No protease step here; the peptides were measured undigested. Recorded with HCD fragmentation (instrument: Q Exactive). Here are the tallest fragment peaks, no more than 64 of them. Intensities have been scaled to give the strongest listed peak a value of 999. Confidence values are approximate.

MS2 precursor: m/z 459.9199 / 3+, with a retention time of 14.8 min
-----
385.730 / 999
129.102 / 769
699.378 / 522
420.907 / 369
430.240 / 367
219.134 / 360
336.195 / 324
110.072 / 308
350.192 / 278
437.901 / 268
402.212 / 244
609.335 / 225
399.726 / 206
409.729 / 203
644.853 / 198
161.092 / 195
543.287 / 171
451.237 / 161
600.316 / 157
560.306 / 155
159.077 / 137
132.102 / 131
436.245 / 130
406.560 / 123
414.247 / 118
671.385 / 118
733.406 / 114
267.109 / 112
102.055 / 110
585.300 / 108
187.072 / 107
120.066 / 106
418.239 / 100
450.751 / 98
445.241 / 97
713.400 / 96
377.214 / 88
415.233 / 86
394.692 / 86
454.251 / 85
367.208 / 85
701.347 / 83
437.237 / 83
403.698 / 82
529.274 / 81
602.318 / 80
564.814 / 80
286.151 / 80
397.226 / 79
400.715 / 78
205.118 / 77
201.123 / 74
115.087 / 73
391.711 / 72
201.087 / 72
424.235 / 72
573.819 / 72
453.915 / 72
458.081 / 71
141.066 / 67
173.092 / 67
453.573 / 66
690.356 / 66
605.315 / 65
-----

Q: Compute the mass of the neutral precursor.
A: The calculation (m/z − 1.00728) × 3 returns 1376.738 Da.

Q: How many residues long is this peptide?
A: Peptide length = 12 residues.

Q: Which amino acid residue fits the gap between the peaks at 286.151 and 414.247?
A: The residue mass of lysine (K) is 128.095, which matches the gap of 128.096.

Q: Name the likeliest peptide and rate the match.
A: REKEFKAKEAAA
Match probability: 99%

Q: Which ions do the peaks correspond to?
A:
102.055	E immonium
161.092	y2
286.151	b2
409.729	b6^2
414.247	b3
418.239	y8^2
436.245	b7-18^2
453.915	p-18^3
454.251	p-18^3 M+1
543.287	b4
560.306	y6
564.814	b9-18^2
573.819	b9^2
602.318	y11-18^2
609.335	b10^2
644.853	b11^2
690.356	b5

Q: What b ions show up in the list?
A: b2, b3, b4, b5, b6, b9, b10 and b11.

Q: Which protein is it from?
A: V-type proton ATPase subunit G 1 (ATP6V1G1, O75348), residues 51 to 62.

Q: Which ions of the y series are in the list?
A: y2, y6 and y8.